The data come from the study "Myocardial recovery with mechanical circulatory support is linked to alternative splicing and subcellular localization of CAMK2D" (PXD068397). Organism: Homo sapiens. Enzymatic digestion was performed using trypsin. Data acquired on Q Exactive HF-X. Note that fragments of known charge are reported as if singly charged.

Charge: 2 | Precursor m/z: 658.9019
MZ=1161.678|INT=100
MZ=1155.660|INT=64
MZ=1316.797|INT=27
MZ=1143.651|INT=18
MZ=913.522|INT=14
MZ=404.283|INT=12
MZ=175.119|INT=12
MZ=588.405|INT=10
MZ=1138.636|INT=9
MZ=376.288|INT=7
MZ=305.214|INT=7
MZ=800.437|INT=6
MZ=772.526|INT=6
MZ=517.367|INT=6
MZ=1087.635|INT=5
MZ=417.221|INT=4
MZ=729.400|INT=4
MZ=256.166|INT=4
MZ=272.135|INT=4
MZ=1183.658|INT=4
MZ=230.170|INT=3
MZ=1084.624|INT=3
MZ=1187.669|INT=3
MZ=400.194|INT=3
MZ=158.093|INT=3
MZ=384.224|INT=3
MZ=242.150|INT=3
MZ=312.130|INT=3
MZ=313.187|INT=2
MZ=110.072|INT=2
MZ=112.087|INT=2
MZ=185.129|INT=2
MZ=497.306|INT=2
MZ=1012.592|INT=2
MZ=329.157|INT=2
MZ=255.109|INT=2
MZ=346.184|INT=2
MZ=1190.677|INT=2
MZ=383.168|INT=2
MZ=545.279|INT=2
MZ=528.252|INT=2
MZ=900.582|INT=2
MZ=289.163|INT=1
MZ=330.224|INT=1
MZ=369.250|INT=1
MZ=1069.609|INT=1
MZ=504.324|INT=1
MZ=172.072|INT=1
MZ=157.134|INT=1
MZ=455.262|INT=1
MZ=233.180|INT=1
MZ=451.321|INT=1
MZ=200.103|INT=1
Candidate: (tmtpro)-VLAALQAGNR (firm)
PTMs: a TMTpro tag on the N-terminus
Formula: C51[13C]7H102N16[15N]2O16
Calculated monoisotopic mass: 1315.7897 Da
Mass error: -0.3 ppm
Cleavages seen: 8 of 9
Protein match: Talin-1 (TLN1, Q9Y490)
Protein positions: 1964-1973
Measured neutral mass: 1315.789 Da
Termini: one end was not made by the enzyme
Order not fixed by the main ion series: A4-L5
Fragment assignments: 175.119 is y1 +R | 289.163 is y2 +N | 346.184 is y3 +G | 417.221 is y4 +A | 545.279 is y5 +Q | 729.400 is y7 +AL | 800.437 is y8 +A | 913.522 is y9 +L | 404.283 is b1 +(tmtpro)-V | 517.367 is b2 +L | 588.405 is b3 +A | 772.526 is b5 +AL | 900.582 is b6 +Q | 158.093 is y1-17 | 272.135 is y2-17 | 329.157 is y3-17 | 400.194 is y4-17 | 528.252 is y5-17 | 376.288 is a1 | 1316.797 is prec | 256.166 is int(LAA) | 313.187 is int(ALQ) | 369.250 is int(LAAL) | 384.224 is int(AALQ) | 112.087 is immonium R-17 | 305.214 is intact tag